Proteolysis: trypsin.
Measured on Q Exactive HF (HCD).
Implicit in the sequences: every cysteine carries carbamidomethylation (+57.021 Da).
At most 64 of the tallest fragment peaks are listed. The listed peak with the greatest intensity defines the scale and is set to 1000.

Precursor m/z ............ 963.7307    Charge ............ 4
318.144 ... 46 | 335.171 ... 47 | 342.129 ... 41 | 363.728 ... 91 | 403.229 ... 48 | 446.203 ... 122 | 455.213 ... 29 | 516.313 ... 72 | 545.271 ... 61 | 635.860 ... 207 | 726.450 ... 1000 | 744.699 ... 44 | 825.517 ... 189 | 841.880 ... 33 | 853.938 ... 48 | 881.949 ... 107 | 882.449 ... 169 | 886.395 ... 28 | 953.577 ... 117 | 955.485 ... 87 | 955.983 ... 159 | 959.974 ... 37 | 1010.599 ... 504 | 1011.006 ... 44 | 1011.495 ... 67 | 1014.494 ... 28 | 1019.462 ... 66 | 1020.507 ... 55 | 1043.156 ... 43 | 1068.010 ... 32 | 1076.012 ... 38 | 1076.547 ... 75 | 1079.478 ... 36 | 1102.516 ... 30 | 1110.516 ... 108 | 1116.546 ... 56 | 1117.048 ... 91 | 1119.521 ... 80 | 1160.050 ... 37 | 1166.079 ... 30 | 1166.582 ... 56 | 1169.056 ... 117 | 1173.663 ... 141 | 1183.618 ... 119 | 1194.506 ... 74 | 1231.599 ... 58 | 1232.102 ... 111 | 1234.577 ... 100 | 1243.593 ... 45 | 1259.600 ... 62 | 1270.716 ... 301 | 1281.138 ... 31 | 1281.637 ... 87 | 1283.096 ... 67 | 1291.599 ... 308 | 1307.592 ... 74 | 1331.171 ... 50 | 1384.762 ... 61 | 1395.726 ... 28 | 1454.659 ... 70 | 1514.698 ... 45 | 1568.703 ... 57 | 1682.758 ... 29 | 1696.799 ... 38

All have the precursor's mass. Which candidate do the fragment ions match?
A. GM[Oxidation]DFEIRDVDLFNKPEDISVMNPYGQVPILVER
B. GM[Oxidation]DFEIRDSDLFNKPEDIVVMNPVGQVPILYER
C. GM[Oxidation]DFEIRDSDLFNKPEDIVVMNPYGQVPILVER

Choice A (GM[Oxidation]DFEIRDVDLFNKPEDISVMNPYGQVPILVER). b and y ions matched: 23 for A, 8 for B and 15 for C.

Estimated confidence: almost certain, 99%
Fragment matches:
int. PYG 318.144
int. PED 342.129
y(6) 2+ 363.728
y(3) 403.229
int. PYGQ 446.203
int. PEDI 455.213
y(4) 516.313
int. PYGQV 545.271
y(11) 2+ 635.860
y(6) 726.450
y(7) 825.517
y(8) 953.577
y(9) 1010.599
b(17) 2+ 1019.462
b(18) 2+ 1076.012
b(9) 1079.478
b(19)-H2O 2+ 1110.516
b(19) 2+ 1119.521
b(20)-H2O 2+ 1160.050
b(20) 2+ 1169.056
y(10) 1173.663
b(10) 1194.506
b(21) 2+ 1234.577
b(11)-CH4SO 1243.593
y(11) 1270.716
b(22)-NH3 2+ 1283.096
b(22) 2+ 1291.599
b(11) 1307.592
y(12) 1384.762
b(12) 1454.659
b(13) 1568.703
b(14) 1696.799